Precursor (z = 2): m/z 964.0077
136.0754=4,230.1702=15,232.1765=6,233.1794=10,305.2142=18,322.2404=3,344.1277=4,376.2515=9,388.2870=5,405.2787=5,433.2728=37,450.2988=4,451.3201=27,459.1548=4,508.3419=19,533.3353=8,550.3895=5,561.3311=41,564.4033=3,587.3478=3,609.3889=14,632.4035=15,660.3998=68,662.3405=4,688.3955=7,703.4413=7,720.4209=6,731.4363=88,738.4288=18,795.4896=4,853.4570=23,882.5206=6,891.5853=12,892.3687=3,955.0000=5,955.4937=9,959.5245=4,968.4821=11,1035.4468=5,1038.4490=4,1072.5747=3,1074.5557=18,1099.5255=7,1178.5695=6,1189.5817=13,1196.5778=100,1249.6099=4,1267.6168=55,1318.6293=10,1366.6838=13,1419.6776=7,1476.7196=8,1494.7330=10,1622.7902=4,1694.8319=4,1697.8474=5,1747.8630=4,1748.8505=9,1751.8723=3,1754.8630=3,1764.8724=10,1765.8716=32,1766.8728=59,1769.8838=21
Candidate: [TMTpro]-QQVAPMDDETGK[TMTpro] [secure, 99%]
Modifications: a TMTpro tag on the N-terminus and a TMTpro tag on K12
Formula: C69[13C]14H137N17[15N]4O28S
Precursor error: -0.3 ppm
Explained intensity: 71%
Bonds covered: 11 of 11
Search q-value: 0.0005
Organism: Mus musculus
Order not shown by the fragments: none
Fragment annotation:
305.21	whole tag
344.13	int(PMD)
405.28	a1
433.27	b1
451.32	y1
459.15	int(PMDD)
508.34	y2
533.34	a2
561.33	b2
609.39	y3
632.40	a3
660.40	b3
703.44	a4
720.42	y4-H2O
731.44	b4
738.43	y4
853.46	y5
955.00	prec-H2O^2
955.49	prec-NH3^2
959.52	b6
968.48	y6
1074.56	b7
1099.53	y7
1178.57	y8-H2O
1189.58	b8
1196.58	y8
1249.61	y9-H2O
1267.62	y9
1318.63	b9
1366.68	y10
1419.68	b10
1494.73	y11

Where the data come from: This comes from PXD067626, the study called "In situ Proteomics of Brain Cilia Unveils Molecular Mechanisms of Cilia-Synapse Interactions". Derived from Mus musculus. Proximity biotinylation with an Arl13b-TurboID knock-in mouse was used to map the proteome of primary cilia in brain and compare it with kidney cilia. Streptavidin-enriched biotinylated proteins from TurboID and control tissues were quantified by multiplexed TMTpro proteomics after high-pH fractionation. Conditions of this sample: extract: streptavidin-enriched biotinylated proteins; fraction: fraction 4. The peptides come from proteins digested with trypsin. Fragmentation method: HCD.